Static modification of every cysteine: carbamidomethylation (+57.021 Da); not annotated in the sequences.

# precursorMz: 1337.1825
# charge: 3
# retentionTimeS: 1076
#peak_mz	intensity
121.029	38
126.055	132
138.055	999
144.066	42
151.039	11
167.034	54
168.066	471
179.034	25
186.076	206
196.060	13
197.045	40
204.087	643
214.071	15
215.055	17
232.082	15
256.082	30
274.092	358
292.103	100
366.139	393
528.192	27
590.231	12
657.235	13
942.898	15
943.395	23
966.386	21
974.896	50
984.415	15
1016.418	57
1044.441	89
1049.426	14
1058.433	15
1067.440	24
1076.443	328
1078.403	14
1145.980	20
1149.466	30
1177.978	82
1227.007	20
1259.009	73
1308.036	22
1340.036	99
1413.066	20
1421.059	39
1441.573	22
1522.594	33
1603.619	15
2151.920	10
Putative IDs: none found
Observed mass: 4008.526 Da

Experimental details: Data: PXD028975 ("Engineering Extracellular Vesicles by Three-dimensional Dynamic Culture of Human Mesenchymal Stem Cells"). Species sampled: Homo sapiens. Experimental condition: strain: primary bone marrow mesenchymal stem cells; material: extracellular vesicles from conditioned medium; treatment: 3D dynamic aggregate culture; medium: alpha-MEM with 10% EV-depleted fetal bovine serum; extract: PEG precipitation, S-trap digest, high pH reversed-phase fractionation. The proteins had been digested by trypsin. The instrument in this experiment was Q Exactive HF.